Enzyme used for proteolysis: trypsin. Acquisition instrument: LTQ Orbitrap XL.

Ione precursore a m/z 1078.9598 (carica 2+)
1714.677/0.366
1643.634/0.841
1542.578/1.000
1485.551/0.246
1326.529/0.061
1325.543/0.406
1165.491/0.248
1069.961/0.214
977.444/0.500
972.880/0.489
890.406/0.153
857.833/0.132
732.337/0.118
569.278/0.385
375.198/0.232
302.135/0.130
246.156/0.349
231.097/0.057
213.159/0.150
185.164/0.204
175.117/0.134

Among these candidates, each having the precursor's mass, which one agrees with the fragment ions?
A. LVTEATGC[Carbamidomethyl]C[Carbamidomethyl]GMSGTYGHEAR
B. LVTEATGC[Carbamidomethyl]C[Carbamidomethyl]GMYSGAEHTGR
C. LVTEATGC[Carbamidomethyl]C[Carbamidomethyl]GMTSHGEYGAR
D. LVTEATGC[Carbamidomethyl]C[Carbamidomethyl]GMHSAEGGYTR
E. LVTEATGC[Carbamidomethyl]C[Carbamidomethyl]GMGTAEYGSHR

The answer is A, LVTEATGC[Carbamidomethyl]C[Carbamidomethyl]GMSGTYGHEAR.

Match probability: 0.99
Ions assigned: y14 = 1542.578, y15 = 1643.634, y9 = 977.444, y18^2 = 972.880, y12 = 1325.543, y5 = 569.278, y16 = 1714.677, y2 = 246.156, y11 = 1165.491, y13 = 1485.551, y3 = 375.198, precursor-H2O^2 = 1069.961, a2 = 185.164, y8 = 890.406, b2 = 213.159, y1 = 175.117, y16^2 = 857.833, internal-TEA = 302.135, y6 = 732.337, internal-TE = 231.097